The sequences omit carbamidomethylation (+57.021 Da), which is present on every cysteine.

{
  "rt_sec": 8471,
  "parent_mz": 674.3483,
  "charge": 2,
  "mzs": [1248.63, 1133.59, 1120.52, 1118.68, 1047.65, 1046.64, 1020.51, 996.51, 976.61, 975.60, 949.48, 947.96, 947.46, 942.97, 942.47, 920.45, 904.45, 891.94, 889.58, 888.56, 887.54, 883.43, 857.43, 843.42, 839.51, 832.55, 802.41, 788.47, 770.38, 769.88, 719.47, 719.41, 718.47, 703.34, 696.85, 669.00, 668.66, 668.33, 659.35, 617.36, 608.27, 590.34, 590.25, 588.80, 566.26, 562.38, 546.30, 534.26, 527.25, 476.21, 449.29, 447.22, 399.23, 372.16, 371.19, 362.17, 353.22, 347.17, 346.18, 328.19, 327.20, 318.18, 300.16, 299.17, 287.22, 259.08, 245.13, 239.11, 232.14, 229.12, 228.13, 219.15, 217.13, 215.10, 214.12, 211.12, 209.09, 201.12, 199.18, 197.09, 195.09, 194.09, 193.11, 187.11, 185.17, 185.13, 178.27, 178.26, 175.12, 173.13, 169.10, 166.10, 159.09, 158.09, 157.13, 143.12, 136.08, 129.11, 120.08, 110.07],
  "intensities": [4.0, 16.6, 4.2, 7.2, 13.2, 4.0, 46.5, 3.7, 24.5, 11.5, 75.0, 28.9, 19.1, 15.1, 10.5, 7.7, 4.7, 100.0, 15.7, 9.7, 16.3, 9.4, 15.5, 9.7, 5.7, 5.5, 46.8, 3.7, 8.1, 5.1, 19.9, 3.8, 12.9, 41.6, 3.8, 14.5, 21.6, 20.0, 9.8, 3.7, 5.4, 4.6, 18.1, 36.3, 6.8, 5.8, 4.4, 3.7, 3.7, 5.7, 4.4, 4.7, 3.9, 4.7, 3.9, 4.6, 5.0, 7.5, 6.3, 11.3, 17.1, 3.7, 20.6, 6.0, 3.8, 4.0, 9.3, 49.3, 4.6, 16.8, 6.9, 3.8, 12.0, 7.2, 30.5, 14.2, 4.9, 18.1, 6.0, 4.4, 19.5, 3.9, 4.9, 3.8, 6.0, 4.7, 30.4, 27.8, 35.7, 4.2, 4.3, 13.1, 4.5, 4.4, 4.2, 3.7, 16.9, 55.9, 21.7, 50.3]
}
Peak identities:
* 175.12 = y(1)+
* 347.17 = y(3)+
* 476.21 = y(4)+
* 590.25 = y(5)+
* 703.34 = y(6)+
* 802.41 = y(7)+
* 949.48 = y(8)+
* 1020.51 = y(9)+
* 1133.59 = y(10)+
* 1248.63 = y(11)+
* 215.10 = b(2)+
* 328.19 = b(3)+
* 399.23 = b(4)+
* 546.30 = b(5)+
* 158.09 = y(1)-NH3+
* 197.09 = b(2)-H2O+
* 187.11 = a(2)+
* 300.16 = internal N(deam)LA
* 318.18 = internal AFV
* 327.20 = internal VIN
* 447.22 = internal N(deam)LAF
* 120.08 = imm(F)
Leading candidate: VN(deam)LAFVINEGDR
Match confidence: very strong
Modifications: deamidation on N2
Error: -0.7 ppm
Cleavages seen: 10 of 11
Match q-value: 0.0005
Source protein: Outer membrane protein assembly factor BamA (omp1, Q2K8Y0)
Measured neutral mass: 1346.682 Da

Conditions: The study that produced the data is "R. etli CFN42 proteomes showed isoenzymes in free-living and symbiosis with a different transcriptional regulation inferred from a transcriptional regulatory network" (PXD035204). Species sampled: Rhizobium etli CFN 42. The sample: strain: CFN42; material: free-living cells; setting: free-living culture; time: 6 h growth; medium: minimal medium with ammonium chloride and succinate. The sample was digested using trypsin. Spectra from LTQ, fragmentation method HCD.